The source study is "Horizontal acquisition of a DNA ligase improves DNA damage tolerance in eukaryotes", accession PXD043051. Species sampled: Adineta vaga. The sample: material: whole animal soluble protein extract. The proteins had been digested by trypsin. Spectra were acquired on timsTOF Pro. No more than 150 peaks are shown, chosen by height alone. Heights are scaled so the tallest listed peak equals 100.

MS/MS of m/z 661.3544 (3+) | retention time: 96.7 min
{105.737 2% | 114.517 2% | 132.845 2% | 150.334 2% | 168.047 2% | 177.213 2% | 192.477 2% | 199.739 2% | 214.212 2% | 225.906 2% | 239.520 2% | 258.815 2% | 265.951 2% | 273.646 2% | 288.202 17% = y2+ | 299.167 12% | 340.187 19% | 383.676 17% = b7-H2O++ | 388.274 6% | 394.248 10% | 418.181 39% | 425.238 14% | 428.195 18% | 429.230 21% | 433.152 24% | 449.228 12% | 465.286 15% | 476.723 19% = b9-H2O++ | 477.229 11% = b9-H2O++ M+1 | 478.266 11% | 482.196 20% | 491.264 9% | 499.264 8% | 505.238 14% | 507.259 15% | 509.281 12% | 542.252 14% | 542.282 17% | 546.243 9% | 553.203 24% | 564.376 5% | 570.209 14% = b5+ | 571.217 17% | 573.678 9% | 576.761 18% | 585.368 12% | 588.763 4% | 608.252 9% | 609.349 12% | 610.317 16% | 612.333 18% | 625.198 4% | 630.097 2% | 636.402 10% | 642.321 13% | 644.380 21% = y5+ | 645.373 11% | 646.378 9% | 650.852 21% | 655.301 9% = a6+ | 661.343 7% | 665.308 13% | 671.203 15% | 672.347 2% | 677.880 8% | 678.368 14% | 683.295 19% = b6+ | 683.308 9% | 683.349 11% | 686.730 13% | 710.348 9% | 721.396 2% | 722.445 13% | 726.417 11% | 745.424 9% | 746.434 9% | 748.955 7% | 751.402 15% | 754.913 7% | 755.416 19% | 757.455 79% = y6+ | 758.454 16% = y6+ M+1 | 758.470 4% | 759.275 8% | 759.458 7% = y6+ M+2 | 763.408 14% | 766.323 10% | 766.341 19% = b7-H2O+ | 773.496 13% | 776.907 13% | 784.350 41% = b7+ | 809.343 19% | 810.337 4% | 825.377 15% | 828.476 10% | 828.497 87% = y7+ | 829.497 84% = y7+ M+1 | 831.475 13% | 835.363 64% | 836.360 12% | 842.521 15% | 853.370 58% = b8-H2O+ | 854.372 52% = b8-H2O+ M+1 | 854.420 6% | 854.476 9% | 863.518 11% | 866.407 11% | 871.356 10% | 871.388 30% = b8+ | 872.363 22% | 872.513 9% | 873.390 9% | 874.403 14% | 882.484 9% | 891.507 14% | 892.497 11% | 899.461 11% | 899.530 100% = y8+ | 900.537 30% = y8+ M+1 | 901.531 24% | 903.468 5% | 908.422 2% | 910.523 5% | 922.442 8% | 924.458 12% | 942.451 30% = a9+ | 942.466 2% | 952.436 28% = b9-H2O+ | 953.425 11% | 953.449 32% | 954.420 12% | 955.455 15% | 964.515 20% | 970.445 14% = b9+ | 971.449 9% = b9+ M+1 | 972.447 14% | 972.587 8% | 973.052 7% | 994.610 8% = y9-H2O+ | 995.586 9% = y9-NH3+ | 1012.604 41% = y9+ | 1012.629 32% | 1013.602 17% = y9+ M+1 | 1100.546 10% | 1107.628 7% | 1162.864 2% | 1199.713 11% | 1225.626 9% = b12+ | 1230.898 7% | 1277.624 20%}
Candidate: HSDETLTSVLAALNEIIR - 0.99
Chemical formula: C85H144N24O30 | Calculated mass: 1981.0480 Da | Backbone bonds with an ion: 10 of 17 | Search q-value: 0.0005 | Precursor neutral mass: 1981.041 Da